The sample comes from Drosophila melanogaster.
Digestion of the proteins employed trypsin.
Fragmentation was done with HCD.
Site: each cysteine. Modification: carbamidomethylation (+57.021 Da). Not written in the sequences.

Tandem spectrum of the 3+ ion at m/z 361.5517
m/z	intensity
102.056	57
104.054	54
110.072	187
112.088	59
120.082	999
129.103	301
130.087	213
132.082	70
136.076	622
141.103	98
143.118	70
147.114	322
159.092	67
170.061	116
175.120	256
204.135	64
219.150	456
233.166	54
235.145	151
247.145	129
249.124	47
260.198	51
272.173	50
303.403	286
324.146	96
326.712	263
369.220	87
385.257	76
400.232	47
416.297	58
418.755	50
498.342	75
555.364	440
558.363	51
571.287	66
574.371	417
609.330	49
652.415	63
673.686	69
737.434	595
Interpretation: VFVYGTLKR
Confidence: 99%
Molecular formula: C52H83N13O12
Precursor error: +4.5 ppm
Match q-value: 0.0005
Observed mass: 1081.633 Da
Order taken from the database: V1-F2, G5-T6, L7-K8
Ion assignments: R-NH3 immonium at 112.088; F immonium at 120.082; Y immonium at 136.076; y1 at 175.120; a2 at 219.150; b2 at 247.145; y6²⁺ at 369.220; y3 at 416.297; y7²⁺ at 418.755; y5 at 574.371; y6 at 737.434